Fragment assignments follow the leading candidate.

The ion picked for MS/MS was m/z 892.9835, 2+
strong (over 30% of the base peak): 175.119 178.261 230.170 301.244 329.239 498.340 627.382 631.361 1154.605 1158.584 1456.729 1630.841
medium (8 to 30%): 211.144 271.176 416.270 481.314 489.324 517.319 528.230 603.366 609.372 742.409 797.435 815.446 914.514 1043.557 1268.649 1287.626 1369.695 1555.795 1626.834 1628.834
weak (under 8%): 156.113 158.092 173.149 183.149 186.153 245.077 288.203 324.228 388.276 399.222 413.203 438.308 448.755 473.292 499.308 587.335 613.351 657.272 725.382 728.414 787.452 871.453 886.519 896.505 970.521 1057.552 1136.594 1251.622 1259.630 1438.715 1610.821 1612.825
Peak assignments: 175.119 y(1)+ | 288.203 y(2)+ | 498.340 y(4)+ | 627.382 y(5)+ | 742.409 y(6)+ | 871.453 y(7)+ | 970.521 y(8)+ | 1057.552 y(9)+ | 1154.605 y(10)+ | 1268.649 y(11)+ | 1369.695 y(12)+ | 1456.729 y(13)+ | 329.239 b(1)+ | 416.270 b(2)+ | 517.319 b(3)+ | 631.361 b(4)+ | 728.414 b(5)+ | 815.446 b(6)+ | 914.514 b(7)+ | 1043.557 b(8)+ | 1158.584 b(9)+ | 1287.626 b(10)+ | 158.092 y(1)-NH3+ | 271.176 y(2)-NH3+ | 481.314 y(4)-NH3+ | 609.372 y(5)-H2O+ | 725.382 y(6)-NH3+ | 1136.594 y(10)-H2O+ | 1251.622 y(11)-NH3+ | 1438.715 y(13)-H2O+ | 499.308 b(3)-H2O+ | 613.351 b(4)-H2O+ | 797.435 b(6)-H2O+ | 896.505 b(7)-H2O+ | 301.244 a(1)+ | 388.276 a(2)+ | 489.324 a(3)+ | 603.366 a(4)+ | 787.452 a(6)+ | 886.519 a(7)+ | 1259.630 a(10)+ | 183.149 int(PL-CO) | 211.144 int(PL) | 245.077 int(ED) | 324.228 int(PLL) | 413.203 int(PSVE) | 528.230 int(PSVED) | 657.272 int(PSVEDE) | 230.170 cleaved tag
Proposed sequence: [+229.1629]-VSTNPSVEDEPLLR
P(correct): 99%
Runners-up: none found
Molecular formula: C74[13C]4H130N19[15N]O27 | Error: +0.3 ppm | Intensity explained: 86% | Cleavages seen: 12 of 13 | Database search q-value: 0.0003 | Protein: Ribonucleoside-diphosphate reductase subunit M2 (Rrm2, G3I2K8) | Location: 62-75 | Taxon: Cricetulus griseus | Neutral mass: 1783.952 Da

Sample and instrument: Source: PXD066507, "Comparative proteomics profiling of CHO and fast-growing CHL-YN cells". This one is from Cricetulus griseus. The study compares the proteomes of antibody-producing Chinese hamster lung (CHL-YN) cells, antibody-producing CHO-K1 cells and Chinese hamster lung tissue. The aim is to find which features of the fast-growing CHL-YN host come from the tissue and which are unique to the cell line. Biological triplicates of each group were TMT10plex-labelled, pooled and fractionated into 24 fractions, so each run holds all groups. Conditions of this sample: tmt channels: CHO-K1-IgG cells, CHL-YN-IgG cells, lung tissue (triplicates); fraction: 23. The protein sample was treated with trypsin for digestion. Acquired on Orbitrap Fusion Lumos with HCD.